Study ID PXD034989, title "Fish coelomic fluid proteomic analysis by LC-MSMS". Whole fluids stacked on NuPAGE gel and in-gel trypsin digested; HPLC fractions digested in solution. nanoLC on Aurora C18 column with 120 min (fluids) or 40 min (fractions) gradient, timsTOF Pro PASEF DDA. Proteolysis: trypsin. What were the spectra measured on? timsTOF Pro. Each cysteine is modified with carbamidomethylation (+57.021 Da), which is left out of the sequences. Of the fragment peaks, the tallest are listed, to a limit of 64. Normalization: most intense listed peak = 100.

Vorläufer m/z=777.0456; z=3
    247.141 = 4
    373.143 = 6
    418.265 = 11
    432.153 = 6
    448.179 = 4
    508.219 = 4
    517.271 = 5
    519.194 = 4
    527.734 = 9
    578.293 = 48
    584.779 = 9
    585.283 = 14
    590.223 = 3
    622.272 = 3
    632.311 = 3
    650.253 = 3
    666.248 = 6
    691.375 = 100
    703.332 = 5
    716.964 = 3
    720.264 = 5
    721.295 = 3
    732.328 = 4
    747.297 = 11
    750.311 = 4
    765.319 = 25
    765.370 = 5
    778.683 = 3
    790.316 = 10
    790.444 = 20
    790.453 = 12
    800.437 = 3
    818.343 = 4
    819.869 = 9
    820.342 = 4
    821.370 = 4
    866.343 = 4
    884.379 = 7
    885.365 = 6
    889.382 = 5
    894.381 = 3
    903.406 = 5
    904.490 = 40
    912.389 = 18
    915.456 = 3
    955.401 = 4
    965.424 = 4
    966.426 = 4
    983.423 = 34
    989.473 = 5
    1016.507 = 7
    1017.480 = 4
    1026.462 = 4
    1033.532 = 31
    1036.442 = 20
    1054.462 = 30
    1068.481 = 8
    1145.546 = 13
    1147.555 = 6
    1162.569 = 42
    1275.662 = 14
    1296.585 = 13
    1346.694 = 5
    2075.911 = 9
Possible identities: {"VFSMANDFAAIEENVLCSALK": "very strong"}
Modifications: only the fixed ones
Chemical formula: C102H161N25O33S2
Theoretical neutral mass: 2328.1130 Da
Error: +0.8 ppm
Share of listed intensity explained: 69%
Cleavages seen: 12 of 20
Observed mass: 2328.115 Da
Order not fixed by the main ion series: V1-F2, S3-D7, S18-K21
Fragment matches:
691.38: y(6)
578.29: y(5)
1162.57: y(10)
904.49: y(8)
983.42: b(9)
1033.53: y(9)
1054.46: b(10)
765.32: b(7)
1036.44: b(10)-H2O
912.39: b(8)
1275.66: y(11)
1296.59: b(12)
1145.55: y(10)-NH3
790.45: y(7)
418.27: y(4)
1016.51: y(9)-NH3
432.15: MAND internal
1346.69: y(12)
989.47: y(18)-H2O^2
517.27: y(9)^2
448.18: ANDF internal
247.14: b(2)
966.43: b(9)-H2O isotope
965.42: b(9)-H2O
1026.46: a(10)
894.38: b(8)-H2O